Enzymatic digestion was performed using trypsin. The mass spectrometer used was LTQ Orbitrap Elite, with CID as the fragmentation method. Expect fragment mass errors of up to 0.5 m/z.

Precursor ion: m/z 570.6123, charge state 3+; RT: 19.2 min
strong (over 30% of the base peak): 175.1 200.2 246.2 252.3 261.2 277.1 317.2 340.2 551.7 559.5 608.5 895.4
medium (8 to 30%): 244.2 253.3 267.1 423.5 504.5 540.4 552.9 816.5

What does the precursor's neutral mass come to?
Neutral mass: 1708.815 Da; formula: (m/z − 1.00728) × 3.

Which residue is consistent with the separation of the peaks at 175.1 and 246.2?
The interval measures 71.1 and matches alanine (A), residue mass 71.0.

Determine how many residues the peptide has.
It has 14 residues.

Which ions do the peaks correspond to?
175.1	y1
246.2	y2
317.2	y3
559.5	y5
816.5	y7
261.2	b2
504.5	b4

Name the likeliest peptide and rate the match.
1) M(+15.99)LKDEM(+15.99)NKEIEAAR (98%)

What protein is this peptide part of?
Outer dense fiber protein 2 (Odf2, A3KGV1), residues 573 to 586.

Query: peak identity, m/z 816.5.
The peak at m/z 816.5 belongs to y7, i.e. the last 7 residues (KEIEAAR), charge 1+.